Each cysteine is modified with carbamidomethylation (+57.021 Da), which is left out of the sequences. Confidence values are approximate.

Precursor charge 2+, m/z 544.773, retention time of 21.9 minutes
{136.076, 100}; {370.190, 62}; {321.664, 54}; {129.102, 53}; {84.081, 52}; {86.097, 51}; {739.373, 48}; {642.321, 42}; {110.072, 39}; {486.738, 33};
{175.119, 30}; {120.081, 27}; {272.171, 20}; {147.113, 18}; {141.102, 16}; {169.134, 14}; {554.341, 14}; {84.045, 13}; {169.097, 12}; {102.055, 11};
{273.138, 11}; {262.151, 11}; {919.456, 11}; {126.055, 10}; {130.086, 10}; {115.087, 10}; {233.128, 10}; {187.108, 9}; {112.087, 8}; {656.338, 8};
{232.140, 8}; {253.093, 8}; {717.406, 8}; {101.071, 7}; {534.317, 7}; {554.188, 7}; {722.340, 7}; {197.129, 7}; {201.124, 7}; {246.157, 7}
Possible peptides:
1) VSYPPPGESR (0.99)
Mods: none; Elemental formula: C48H73N13O16; Theoretical neutral mass: 1087.5298 Da; Explained intensity: 48%; Residues whose order the peaks leave open: V1-S2, P6-E8
Explained peaks: 136.076 is Y immonium; 370.190 is y7^2; 321.664 is y6^2; 739.373 is y7; 642.321 is y6; 175.119 is y1; 84.045 is E-18 immonium; 169.097 is b2-18; 102.055 is E immonium; 273.138 is y5^2; 262.151 is y2; 187.108 is b2; 112.087 is R-17 immonium; 722.340 is y7-17

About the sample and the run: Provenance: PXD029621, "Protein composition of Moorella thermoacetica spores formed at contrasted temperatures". Taxonomy: Moorella thermoacetica ATCC 39073. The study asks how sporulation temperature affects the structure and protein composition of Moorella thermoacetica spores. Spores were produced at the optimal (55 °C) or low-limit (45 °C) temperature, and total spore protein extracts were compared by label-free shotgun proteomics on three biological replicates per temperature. Recorded for this sample: strain: ATCC 39073; material: spores; treatment: sporulation at 55 °C; medium: meat liver agar; extract: total spore protein extract. The digest was prepared with trypsin. Fragment spectra were generated by HCD and measured on Exactive Plus.